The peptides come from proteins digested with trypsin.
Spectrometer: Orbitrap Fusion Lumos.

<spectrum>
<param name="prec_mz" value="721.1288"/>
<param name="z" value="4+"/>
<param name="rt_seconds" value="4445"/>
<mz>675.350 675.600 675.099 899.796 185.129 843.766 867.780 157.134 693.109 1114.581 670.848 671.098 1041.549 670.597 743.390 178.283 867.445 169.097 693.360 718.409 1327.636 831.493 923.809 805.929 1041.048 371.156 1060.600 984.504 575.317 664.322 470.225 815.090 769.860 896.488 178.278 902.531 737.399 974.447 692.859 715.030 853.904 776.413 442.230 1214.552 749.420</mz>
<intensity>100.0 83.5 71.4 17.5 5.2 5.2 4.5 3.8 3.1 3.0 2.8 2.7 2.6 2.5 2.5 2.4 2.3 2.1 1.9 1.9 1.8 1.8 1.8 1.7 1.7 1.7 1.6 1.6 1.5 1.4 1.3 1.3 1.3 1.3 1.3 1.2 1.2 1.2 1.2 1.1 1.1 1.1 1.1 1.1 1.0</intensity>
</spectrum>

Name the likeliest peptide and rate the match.
1. LAPASDVFIEDLHEAGGVSAALNELSKK: high, 99%

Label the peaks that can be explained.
{"157.134": "a2+", "185.129": "b2+", "575.317": "y17+++", "675.099": "y26++++", "675.350": "y26++++ 13C", "675.600": "y26++++ 13C2", "692.859": "y27++++", "693.109": "y27++++ 13C", "693.360": "y27++++ 13C2", "718.409": "y6+", "737.399": "y15++", "743.390": "y21+++", "776.413": "y22+++", "805.929": "y16++", "831.493": "y7+", "843.766": "y24+++", "867.445": "y25+++", "867.780": "y25+++ 13C", "896.488": "b9-H2O+", "899.796": "y26+++", "902.531": "y8+", "984.504": "y19++", "1041.048": "y20++", "1041.549": "y20++ 13C", "1060.600": "y10+", "1114.581": "y21++"}